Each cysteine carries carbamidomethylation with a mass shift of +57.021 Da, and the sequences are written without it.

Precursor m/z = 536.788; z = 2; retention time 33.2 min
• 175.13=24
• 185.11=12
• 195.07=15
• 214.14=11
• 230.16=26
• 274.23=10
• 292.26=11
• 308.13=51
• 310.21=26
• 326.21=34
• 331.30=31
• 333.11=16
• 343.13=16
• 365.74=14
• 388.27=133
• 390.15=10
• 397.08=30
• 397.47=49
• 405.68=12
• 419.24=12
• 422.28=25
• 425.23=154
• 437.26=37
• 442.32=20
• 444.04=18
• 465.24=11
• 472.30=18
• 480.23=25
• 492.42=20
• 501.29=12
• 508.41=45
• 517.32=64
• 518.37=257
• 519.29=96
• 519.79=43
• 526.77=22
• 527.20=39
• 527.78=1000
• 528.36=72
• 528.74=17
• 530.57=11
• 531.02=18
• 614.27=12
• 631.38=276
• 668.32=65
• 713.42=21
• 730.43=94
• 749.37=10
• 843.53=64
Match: QTIVNEGGVR (high)
Chemical formula: C44H77N15O16
Calculated monoisotopic mass: 1071.5673 Da
Explained intensity: 66%
Bonds covered: 8 of 9
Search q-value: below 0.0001
Annotation: 175.13 y1+, 230.16 b2+, 274.23 y2+, 326.21 b3-NH3+, 331.30 y3+, 388.27 y4+, 422.28 y8++, 425.23 b4-NH3+, 442.32 b4+, 517.32 y5+, 527.78 parent-H2O++, 631.38 y6+, 668.32 b6-NH3+, 713.42 y7-NH3+, 730.43 y7+, 843.53 y8+

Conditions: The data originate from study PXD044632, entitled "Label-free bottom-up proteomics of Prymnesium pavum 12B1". In terms of species, the sample is from Prymnesium parvum. Experimental condition: strain: 12B1; material: lyophilized cell pellet; extract: tryptic peptides (urea/SDS lysate). Protein digestion was performed with trypsin. The measurements used Orbitrap Fusion as the mass spectrometer and CID for fragmentation. Fragment masses are of low resolution, good to about 0.5 m/z.